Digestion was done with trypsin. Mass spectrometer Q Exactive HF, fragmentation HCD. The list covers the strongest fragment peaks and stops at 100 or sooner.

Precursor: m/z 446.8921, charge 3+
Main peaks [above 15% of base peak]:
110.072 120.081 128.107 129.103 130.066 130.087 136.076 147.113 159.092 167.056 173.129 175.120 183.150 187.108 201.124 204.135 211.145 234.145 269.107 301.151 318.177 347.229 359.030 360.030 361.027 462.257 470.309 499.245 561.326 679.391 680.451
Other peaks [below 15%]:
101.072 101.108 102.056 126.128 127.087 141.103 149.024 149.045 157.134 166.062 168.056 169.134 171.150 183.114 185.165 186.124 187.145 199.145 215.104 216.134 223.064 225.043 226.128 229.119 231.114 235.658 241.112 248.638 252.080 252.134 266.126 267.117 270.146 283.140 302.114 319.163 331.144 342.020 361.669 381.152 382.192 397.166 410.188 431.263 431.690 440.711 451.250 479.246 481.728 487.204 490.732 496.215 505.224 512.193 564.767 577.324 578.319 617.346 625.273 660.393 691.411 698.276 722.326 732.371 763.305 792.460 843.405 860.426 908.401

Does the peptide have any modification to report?
Nope.

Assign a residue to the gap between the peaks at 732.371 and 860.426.
With a residue mass of 128.059, glutamine (Q) matches the gap of 128.055.

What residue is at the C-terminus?
K, lysine.

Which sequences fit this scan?
PIMHQDWLNGK, almost certain

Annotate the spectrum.
a(2) at 183.15; y(1)-18 at 129.10; Imm-H at 110.07; y(1) at 147.11; y(2) at 204.14; Imm-W at 159.09; y(3) at 318.18; b(2) at 211.15; y(1)-17 at 130.09; y(2)-17 at 187.11; y(8)^2 at 499.25; y(3)-17 at 301.15; Imm-Q at 101.07; y(4) at 431.26; y(4)^2 at 216.13; y(2)-18 at 186.12; y(5) at 617.35; b(6)^2 at 361.67; y(8)-17^2 at 490.73; internal MHQD at 512.19; y(6) at 732.37; internal HQD at 381.15; y(7) at 860.43; b(6) at 722.33; b(4) at 479.25; y(9)^2 at 564.77; internal IMH at 382.19; Imm-K at 101.11; y(7)-17 at 843.41; b(7) at 908.40; internal MHQ at 397.17; a(4) at 451.25